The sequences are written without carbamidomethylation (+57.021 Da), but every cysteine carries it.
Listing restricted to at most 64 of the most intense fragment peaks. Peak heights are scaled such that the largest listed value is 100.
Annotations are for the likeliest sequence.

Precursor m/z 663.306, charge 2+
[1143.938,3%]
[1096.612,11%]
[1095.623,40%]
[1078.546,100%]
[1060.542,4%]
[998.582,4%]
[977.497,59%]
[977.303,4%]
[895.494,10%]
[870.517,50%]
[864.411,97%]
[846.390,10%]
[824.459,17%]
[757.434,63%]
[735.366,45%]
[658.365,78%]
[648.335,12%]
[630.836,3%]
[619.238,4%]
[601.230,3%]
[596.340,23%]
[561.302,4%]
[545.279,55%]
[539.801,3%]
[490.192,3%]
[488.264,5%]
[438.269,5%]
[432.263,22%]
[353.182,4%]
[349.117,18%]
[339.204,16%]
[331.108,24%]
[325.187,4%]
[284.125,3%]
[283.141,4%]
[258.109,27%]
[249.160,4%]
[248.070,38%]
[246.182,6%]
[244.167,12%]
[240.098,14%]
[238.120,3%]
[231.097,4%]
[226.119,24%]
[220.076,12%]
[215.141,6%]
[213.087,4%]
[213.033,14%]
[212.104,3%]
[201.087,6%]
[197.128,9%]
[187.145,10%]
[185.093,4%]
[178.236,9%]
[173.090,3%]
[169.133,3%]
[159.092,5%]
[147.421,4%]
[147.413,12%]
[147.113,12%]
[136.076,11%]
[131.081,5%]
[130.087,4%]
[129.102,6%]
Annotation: 129.102: y1-H2O, 130.087: y1-NH3, 147.113: y1, 159.092: imm W, 187.145: internal-TI-CO, 197.128: internal-TI-H2O, 215.141: internal-TI, 220.076: a2, 246.182: y2, 248.070: b2, 331.108: b3-H2O, 349.117: b3, 432.263: y3, 490.192: internal-SSEW, 561.302: y4, 648.335: y5, 735.366: y6, 846.390: y7-H2O, 864.411: y7, 977.497: y8, 1060.542: y9-H2O, 1078.546: y9
Likeliest peptide: SCTIESSEWVK
Match confidence: 99%
Close rivals: none found
Modified residues: only the fixed ones; Formula: C56H88N14O21S; Calculated mass: 1324.5969 Da; Bonds covered: 9 of 10

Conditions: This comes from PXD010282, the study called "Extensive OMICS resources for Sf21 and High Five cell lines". Species listed for the study: Spodoptera frugiperda and Trichoplusia ni. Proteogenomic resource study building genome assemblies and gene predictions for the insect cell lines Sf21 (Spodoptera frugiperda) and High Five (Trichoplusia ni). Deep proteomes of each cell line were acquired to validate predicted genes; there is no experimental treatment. Conditions of this sample: strain: High Five; material: cells; extract: tryptic peptides, high pH reversed-phase prefractionated; method: MaxQuant Andromeda peak list, HCD FTMS. enzyme=trypsin. Fragment peaks have been charge-reduced to 1+ wherever their charge could be determined.